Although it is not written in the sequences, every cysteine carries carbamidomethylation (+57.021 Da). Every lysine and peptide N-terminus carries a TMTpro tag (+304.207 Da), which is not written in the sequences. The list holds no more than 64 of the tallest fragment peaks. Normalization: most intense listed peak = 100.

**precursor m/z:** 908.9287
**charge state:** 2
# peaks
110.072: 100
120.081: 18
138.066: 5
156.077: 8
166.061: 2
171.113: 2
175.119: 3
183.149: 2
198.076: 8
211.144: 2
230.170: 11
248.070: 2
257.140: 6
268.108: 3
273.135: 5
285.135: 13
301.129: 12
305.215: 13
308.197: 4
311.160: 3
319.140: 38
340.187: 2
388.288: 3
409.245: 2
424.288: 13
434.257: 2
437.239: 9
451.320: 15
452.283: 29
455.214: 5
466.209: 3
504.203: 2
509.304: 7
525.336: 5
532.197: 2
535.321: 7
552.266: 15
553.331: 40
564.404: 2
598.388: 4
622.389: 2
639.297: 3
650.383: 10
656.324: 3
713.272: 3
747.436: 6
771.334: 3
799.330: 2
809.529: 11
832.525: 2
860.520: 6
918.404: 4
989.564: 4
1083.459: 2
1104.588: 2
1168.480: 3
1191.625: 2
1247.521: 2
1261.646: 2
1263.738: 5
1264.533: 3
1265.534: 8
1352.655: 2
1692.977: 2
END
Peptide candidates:
* FTPPLEDSCFHY | 99%
Molecular formula: C78[13C]7H118N16[15N]2O24S; Monoisotopic mass: 1815.8463 Da; Matched intensity: 75%; Cleavages seen: 10 of 11; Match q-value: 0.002; From protein: Epoxide hydrolase 1 (EPHX1, P07099); Residues: 72-83; Order not fixed by the main ion series: H11-Y12
What each peak is: immonium H = 110.072, b2 = 553.331, y2 = 319.140, b1 = 452.283, immonium F = 120.081, int(PPLED) = 552.266, whole tag = 305.215, a1 = 424.288, int(FH) = 285.135, y2-H2O = 301.129, b3 = 650.383, int(PPLE) = 437.239, b2-H2O = 535.321, b5 = 860.520, int(FH-CO) = 257.140, b4 = 747.436, a2 = 525.336, int(PLED) = 455.214, b6 = 989.564, int(PPL) = 308.197, y3 = 466.209, y5 = 713.272, y10 = 1264.533, int(PPLEDS) = 639.297, int(PL-CO) = 183.149, b7 = 1104.588, int(PLE) = 340.187, int(PL) = 211.144, int(SCFH) = 532.197, int(TPPL) = 409.245, a3 = 622.389, b8 = 1191.625, int(SC) = 248.070, a5 = 832.525

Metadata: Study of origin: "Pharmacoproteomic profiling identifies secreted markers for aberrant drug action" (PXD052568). Sample organism: Homo sapiens. Experimental condition: strain: HepaRG. The sample was digested using trypsin.